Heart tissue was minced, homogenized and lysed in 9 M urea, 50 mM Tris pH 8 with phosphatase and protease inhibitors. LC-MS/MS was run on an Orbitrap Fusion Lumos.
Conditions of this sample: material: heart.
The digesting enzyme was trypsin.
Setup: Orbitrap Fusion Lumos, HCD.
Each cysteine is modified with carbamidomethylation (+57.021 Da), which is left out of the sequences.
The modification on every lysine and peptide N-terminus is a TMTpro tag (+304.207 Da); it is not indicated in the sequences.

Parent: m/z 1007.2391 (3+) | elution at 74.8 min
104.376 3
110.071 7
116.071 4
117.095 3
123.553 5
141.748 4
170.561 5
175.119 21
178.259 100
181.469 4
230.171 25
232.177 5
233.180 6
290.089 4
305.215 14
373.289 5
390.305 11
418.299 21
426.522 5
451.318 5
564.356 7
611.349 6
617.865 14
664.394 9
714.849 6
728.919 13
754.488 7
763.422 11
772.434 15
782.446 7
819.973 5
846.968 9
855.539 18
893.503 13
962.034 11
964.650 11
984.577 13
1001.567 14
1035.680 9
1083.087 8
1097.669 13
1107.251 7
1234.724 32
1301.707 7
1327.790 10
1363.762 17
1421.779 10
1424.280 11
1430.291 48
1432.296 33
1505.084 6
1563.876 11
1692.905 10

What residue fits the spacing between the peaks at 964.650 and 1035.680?
With a residue mass of 71.037, alanine (A) matches the gap of 71.030.

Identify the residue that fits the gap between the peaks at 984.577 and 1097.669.
The two peaks differ by 113.092; this matches leucine or isoleucine (L/I), residue mass 113.084.

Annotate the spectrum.
y7 1234.724
y1 175.119
b1 418.299
y4 855.539
y8 1363.762
b8^2 772.434
cleaved tag 305.215
y7^2 617.865
prec-NH3^3 1001.567
y5 984.577
b7^2 728.919
b10^2 893.503
y6 1097.669
a1 390.305
b3 964.650
y10 1563.876
b11^2 962.034
b8-H2O^2 763.422
b6 1327.790
y11 1692.905
b4 1035.680
b6^2 664.394
y11^2 846.968
b13^2 1083.087
y10^2 782.446
H immonium 110.071
y3 754.488
y16^2 1301.707
b9-H2O^2 819.973

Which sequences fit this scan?
LKNAYEESLEHLETFKR (0.99)

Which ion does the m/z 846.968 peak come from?
For m/z 846.968, the assignment is y11^2: the last 11 residues (ESLEHLETFKR), charge 2+.

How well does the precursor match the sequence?
We calculate m/z 1007.2393, so the error is -0.2 ppm.

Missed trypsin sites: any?
n = 2; after K2 and K16.